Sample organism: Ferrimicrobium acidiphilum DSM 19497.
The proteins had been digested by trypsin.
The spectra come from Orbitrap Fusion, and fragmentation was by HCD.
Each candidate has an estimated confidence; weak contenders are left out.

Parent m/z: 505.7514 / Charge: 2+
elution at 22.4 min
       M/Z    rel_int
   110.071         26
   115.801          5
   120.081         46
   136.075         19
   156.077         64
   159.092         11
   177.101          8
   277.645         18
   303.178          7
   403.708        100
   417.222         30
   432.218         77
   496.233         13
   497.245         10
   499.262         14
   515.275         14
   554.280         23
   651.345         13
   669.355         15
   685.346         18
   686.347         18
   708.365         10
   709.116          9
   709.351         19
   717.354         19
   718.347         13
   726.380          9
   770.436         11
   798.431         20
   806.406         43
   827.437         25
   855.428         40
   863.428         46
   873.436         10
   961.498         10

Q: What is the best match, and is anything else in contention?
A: FGPGRPGWH
Reliability: very high, 99%

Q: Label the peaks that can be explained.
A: 110.071: H immonium | 120.081: F immonium | 156.077: y1 | 159.092: W immonium | 177.101: a2 | 403.708: y7^2+ | 432.218: y8^2+ | 496.233: y4 | 497.245: precursor-NH3^2+ | 515.275: b5 | 651.345: b7-H2O | 669.355: b7 | 709.351: y6 | 806.406: y7 | 827.437: a8 | 855.428: b8 | 863.428: y8

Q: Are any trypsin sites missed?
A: No, none.

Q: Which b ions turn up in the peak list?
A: b5, b7 and b8.